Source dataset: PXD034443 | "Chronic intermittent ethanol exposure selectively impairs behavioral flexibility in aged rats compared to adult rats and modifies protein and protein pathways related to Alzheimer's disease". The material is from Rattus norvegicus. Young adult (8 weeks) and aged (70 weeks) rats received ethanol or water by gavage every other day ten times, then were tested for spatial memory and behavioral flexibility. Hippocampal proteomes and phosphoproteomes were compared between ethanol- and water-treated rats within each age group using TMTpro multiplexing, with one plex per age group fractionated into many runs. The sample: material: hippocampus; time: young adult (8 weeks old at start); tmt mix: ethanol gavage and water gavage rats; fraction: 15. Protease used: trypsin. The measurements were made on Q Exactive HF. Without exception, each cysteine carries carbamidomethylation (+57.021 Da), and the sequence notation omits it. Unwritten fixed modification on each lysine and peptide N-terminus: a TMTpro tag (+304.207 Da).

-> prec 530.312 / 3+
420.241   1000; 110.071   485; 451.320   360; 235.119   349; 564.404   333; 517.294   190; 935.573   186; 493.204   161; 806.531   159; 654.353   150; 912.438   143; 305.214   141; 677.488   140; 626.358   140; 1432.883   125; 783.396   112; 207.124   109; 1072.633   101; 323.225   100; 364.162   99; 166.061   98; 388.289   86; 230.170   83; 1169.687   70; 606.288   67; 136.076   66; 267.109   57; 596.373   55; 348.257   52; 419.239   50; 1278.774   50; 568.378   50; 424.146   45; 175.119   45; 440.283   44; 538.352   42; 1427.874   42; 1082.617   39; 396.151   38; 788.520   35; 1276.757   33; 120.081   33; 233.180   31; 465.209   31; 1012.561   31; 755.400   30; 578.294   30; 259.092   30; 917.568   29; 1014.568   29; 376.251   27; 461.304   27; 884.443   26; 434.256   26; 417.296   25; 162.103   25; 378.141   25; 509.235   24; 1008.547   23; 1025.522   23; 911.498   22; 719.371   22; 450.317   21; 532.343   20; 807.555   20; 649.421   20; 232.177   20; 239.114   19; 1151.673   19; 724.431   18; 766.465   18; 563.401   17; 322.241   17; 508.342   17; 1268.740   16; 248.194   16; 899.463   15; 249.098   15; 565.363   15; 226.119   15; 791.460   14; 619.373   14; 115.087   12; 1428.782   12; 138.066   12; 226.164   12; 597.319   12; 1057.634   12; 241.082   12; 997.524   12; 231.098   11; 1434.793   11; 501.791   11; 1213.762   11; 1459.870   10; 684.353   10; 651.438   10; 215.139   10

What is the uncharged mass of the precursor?
Take the m/z, subtract 1.00728, multiply what remains by 3, and you get 1587.914 Da.

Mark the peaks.
451.32 -> y1 +K, 226.16 -> y1(2+), 564.40 -> y2 +L, 677.49 -> y3 +I, 806.53 -> y4 +E, 935.57 -> y5 +E, 1072.63 -> y6 +H, 1169.69 -> y7 +P, 420.24 -> b1 +D, 517.29 -> b2 +P, 654.35 -> b3 +H, 783.40 -> b4 +E, 912.44 -> b5 +E, 1025.52 -> b6 +I, 788.52 -> y4-18, 917.57 -> y5-18, 1151.67 -> y7-18, 626.36 -> a3, 755.40 -> a4, 884.44 -> a5, 997.52 -> a6, 207.12 -> int PH-28, 231.10 -> int EE-28, 235.12 -> int PH, 239.11 -> int HE-28, 241.08 -> int EE-18, 249.10 -> int HE-18, 259.09 -> int EE, 267.11 -> int HE, 364.16 -> int PHE, 378.14 -> int HEE-18, 396.15 -> int HEE, 493.20 -> int PHEE, 509.24 -> int HEEI, 606.29 -> int PHEEI, 719.37 -> int PHEEIL, 110.07 -> immonium H, 305.21 -> cleaved tag

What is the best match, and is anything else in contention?
DPHEEILK
Confidence: 99%
Other contenders: none in contention

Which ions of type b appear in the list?
b1, b2, b3, b4, b5 and b6.

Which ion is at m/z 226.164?
The peak at m/z 226.164 is assigned to y1(2+), which represents the last residue (K), charge 2+.

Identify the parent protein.
Centrin 3 (Cetn3, M0RCW6), residues 218 to 225.